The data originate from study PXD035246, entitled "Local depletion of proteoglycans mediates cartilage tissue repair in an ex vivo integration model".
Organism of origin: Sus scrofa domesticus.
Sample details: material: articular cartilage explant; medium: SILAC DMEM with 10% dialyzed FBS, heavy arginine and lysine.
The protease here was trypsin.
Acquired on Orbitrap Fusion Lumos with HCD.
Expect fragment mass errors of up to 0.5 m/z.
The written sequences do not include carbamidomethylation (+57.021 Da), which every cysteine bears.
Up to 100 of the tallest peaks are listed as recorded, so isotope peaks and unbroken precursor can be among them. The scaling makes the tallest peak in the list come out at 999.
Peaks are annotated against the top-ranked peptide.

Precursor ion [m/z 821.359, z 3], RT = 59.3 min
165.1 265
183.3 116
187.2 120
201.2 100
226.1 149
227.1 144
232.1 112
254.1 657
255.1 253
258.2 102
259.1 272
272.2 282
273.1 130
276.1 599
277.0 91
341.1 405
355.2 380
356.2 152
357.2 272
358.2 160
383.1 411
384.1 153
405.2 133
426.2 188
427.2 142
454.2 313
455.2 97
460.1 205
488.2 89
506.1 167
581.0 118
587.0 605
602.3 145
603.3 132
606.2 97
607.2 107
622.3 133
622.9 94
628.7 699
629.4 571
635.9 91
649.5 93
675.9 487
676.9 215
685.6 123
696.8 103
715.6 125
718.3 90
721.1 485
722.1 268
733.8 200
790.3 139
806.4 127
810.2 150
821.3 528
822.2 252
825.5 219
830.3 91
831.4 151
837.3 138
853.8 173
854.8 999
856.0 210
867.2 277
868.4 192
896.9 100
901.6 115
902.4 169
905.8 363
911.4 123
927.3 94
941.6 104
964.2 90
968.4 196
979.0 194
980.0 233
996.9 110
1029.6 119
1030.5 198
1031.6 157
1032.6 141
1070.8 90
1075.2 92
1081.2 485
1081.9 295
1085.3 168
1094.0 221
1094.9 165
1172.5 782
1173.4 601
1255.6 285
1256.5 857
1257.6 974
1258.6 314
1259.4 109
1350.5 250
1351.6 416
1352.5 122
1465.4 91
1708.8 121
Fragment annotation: 355.2 y5^2 | 810.2 y6 +T | 867.2 y7 +G | 1350.5 y11 | 675.9 y11^2 | 1465.4 y12 +D | 825.5 y14^2 +AL | 905.8 y15^2 +C | 979.0 y16^2 +F | 1029.6 y17^2 +T | 1094.0 y18^2 +E | 276.1 b2 +FQ | 405.2 b3 +E | 506.1 b4 +T | 685.6 b11^2 | 426.2 y3-H2O | 258.2 b2-H2O | 259.1 b2-NH3 | 488.2 b4-H2O | 1081.2 b18-H2O^2 | 868.4 y7 13C
Sequences that fit: {"FQETFCALDPCLLGTHQCQH": "confident"}
Mods: only the fixed ones | Theoretical neutral mass: 2461.0613 Da | Matched intensity: 21% | Bonds covered: 11 of 19 | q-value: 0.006 | Measured neutral mass: 2461.055 Da